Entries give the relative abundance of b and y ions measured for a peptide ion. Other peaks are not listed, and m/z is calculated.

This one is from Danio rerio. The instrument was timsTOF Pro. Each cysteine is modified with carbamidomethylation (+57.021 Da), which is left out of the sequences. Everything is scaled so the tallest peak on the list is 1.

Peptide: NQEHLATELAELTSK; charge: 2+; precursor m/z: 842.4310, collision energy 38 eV
* 622.294[1.00] (b5)
* 1062.568[0.96] (y10)
* 794.379[0.88] (b7)
* 577.319[0.72] (y5)
* 509.210[0.68] (b4)
* 923.422[0.58] (b8)
* 890.483[0.56] (y8)
* 448.277[0.53] (y4)
* 1036.506[0.53] (b9)
* 991.531[0.49] (y9)
* 1175.652[0.44] (y11)
* 335.193[0.43] (y3)
* 1312.711[0.39] (y12)
* 648.356[0.32] (y6)
* 761.440[0.32] (y7)
* 1441.753[0.28] (y13)
* 1236.585[0.19] (b11)
* 372.151[0.12] (b3)
* 693.331[0.12] (b6)
* 1107.543[0.12] (b10)

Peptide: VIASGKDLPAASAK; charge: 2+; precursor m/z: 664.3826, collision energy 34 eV
* 376.219[1.00] (y4)
* 544.309[0.91] (y6)
* 447.256[0.86] (y5)
* 213.160[0.65] (b2)
* 1044.568[0.59] (y11)
* 784.456[0.55] (b8)
* 900.515[0.50] (y9)
* 957.536[0.50] (y10)
* 671.372[0.48] (b7)
* 772.420[0.47] (y8)
* 305.182[0.42] (y3)
* 657.393[0.42] (y7)
* 428.250[0.39] (b5)
* 1115.605[0.32] (y12)
* 284.197[0.27] (b3)
* 556.345[0.24] (b6)
* 881.509[0.16] (b9)
* 1110.615[0.16] (b12)
* 371.229[0.15] (b4)
* 1023.583[0.10] (b11)

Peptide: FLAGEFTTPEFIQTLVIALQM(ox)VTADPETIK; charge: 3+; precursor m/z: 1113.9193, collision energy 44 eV
* 587.340[1.00] (y5)
* 702.367[0.73] (y6)
* 361.245[0.67] (y3)
* 716.871[0.47] (y13++)
* 773.404[0.45] (y7)
* 518.261[0.40] (b5)
* 773.413[0.36] (y14++)
* 665.329[0.35] (b6)
* 874.452[0.35] (y8)
* 1237.167[0.35] (y22++)
* 261.160[0.31] (b2)
* 1093.520[0.30] (b10)
* 766.377[0.29] (b7)
* 624.811[0.27] (y11++)
* 867.425[0.26] (b8)
* 389.218[0.22] (b4)
* 487.264[0.22] (y9++)
* 822.948[0.22] (y15++)
* 1353.672[0.15] (b12)
* 490.287[0.14] (y4)
* 973.520[0.14] (y9)
* 1120.555[0.13] (y10)
* 1248.614[0.13] (y11)
* 681.353[0.08] (y12++)
* 260.197[0.07] (y2)
* 332.197[0.06] (b3)
* 1361.698[0.06] (y12)
* 1432.735[0.06] (y13)

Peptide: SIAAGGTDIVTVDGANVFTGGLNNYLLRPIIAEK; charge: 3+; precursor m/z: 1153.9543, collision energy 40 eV
* 470.303[1.00] (y8++)
* 673.315[0.96] (b8)
* 201.123[0.85] (b2)
* 413.761[0.83] (y7++)
* 558.288[0.73] (b7)
* 665.398[0.70] (y11++)
* 1130.626[0.66] (y21++)
* 960.041[0.62] (y17++)
* 885.468[0.59] (b10)
* 670.413[0.48] (y6)
* 1188.140[0.48] (y22++)
* 457.241[0.45] (b6)
* 1237.674[0.41] (y23++)
* 1085.584[0.35] (b12)
* 1559.333[0.35] (y30++)
* 886.507[0.31] (y16++)
* 272.160[0.30] (b3)
* 1288.198[0.30] (y24++)
* 400.219[0.28] (b5)
* 1337.732[0.18] (y25++)
* 786.399[0.15] (b9)
* 835.983[0.15] (y15++)
* 1329.789[0.15] (y11)
* 1451.787[0.14] (y27++)
* 343.198[0.13] (b4)
* 826.515[0.13] (y7)
* 939.599[0.13] (y8)
* 986.515[0.13] (b11)

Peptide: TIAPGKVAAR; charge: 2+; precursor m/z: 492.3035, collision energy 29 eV
* 601.378[1.00] (y6)
* 215.139[0.33] (b2)
* 698.431[0.32] (y7)
* 769.468[0.23] (y8)
* 317.193[0.22] (y3)
* 416.262[0.19] (y4)
* 544.357[0.16] (y5)
* 246.156[0.15] (y2)
* 286.176[0.11] (b3)
* 383.229[0.09] (b4)